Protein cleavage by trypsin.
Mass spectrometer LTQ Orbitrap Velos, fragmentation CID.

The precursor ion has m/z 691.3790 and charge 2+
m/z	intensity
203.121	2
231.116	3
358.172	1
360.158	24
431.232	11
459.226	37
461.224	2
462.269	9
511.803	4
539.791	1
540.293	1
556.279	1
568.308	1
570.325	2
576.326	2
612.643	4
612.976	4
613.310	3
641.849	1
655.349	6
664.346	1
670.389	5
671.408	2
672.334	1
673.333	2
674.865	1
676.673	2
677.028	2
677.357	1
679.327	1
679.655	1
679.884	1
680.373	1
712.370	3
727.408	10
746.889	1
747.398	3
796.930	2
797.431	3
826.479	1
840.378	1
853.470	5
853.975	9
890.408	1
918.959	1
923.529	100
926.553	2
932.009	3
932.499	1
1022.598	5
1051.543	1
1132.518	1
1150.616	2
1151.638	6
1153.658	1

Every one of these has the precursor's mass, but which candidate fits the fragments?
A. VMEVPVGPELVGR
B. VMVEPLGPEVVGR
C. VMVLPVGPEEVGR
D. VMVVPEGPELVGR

Select A (VMEVPVGPELVGR).

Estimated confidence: 0.99
Ion assignments:
203.121: a2
231.116: b2
360.158: b3
431.232: a4
459.226: b4
462.269: y9++
511.803: y10++
556.279: b5
576.326: y11++
641.849: y12++
655.349: b6
670.389: y6
712.370: b7
727.408: y7
826.479: y8
923.529: y9
1022.598: y10
1051.543: b10
1150.616: b11
1151.638: y11